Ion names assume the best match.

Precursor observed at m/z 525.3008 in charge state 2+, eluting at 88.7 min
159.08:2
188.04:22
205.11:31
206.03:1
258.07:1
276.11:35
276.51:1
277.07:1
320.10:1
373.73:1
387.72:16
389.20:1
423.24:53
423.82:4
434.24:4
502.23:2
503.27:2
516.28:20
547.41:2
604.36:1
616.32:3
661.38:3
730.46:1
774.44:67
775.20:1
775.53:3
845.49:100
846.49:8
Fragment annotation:
  159.08 W immonium
  188.04 y1-NH3
  205.11 y1
  258.07 y2-H2O
  276.11 y2
  389.20 y3
  434.24 b1
  516.28 parent-H2O^2
  604.36 b3
  616.32 y6
  661.38 b4
  774.44 b5
  845.49 b6
  846.49 b6 isotope
Match: [TMTpro]-EIGGIAW
Conf.: very strong, 99%
Mods: a TMTpro tag on the N-terminus; Chemical formula: C43[13C]7H77N9[15N]2O13; Bonds covered: 5 of 6; Source protein: Monooxygenase (KY5_6676, A0A291QJQ1); Position in protein: 74-80; Species: Streptomyces formicae; Neutral mass: 1048.587 Da; Termini: one end was not made by the enzyme; Order not fixed by the main ion series: I2-G3

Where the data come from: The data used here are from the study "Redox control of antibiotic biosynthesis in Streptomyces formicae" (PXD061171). Source organism: Streptomyces formicae. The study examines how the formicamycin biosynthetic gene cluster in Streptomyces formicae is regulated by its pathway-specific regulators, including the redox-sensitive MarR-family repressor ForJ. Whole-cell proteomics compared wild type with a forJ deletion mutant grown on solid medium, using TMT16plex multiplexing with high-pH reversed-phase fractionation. Experimental condition: material: whole-cell biomass; medium: SFM agar; time: 5 days growth. Digestion enzyme: trypsin. Acquisition: CID on Orbitrap Eclipse. The fragment scans are low resolution (about ±0.5 m/z).